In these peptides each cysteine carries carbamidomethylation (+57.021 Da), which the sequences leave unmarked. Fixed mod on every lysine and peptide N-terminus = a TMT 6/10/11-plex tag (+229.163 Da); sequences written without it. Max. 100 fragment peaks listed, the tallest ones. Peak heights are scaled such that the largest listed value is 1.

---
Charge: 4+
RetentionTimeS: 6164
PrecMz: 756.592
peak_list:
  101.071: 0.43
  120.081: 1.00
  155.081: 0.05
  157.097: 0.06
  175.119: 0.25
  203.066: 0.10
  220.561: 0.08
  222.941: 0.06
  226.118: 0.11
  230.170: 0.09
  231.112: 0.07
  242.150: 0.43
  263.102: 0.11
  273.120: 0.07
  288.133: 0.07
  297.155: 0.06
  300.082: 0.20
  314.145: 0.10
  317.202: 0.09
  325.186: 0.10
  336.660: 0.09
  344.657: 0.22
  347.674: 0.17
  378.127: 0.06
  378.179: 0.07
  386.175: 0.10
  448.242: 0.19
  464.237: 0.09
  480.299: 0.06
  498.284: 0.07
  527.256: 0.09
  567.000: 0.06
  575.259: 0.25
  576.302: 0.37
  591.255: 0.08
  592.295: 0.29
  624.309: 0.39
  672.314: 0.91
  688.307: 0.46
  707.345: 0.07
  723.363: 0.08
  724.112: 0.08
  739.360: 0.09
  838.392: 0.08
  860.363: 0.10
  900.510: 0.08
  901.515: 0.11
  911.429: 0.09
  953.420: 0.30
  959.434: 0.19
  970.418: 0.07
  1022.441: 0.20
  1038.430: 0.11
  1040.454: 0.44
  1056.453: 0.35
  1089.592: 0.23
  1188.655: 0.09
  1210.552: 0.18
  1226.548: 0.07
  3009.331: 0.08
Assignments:
175.119  y1 +R
591.255  y5
688.307  y6 +P
344.657  y6^2+
317.202  b1 +S
448.242  b2 +M
576.302  b3 +Q
723.363  b4 +F
838.392  b5 +D
953.420  b6 +D
1040.454  b7 +S
1210.552  b9 +IG
273.120  y2-NH3
527.256  y5-CH4SO
624.309  y6-CH4SO
386.175  y7-H3PO4^2+
1022.441  b7-H2O
314.145  internal QAN
378.127  internal FDD
101.071  Imm-Q
120.081  Imm-F
230.170  cleaved tag
Proposed sequence: SMQFDDSIGVLQANSQGFT(+79.97)PPGM(+15.99)DR (95%); else SMQFDDSIGVLQANS(+79.97)QGFTPPGM(+15.99)DR (5%)
Localization is not certain.
Modifications: phosphorylation on T19 and oxidation on M23
Calculated mass: 3022.3405 Da
Explained intensity: 50%
Bond coverage: 11 of 24
Protein: Calcium-activated potassium channel subunit alpha-1 (Kcnma1, Q08460)
Residues: 898-922
Protein's organism: Mus musculus
Observed mass: 3022.339 Da

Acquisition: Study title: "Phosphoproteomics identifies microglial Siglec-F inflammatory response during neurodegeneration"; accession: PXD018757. The analysed material came from Mus musculus. Conditions of this sample: method: TMT labelled, phosphopeptide enrichment, LC-MS/MS. Digested with trypsin. Fragmentation used: HCD.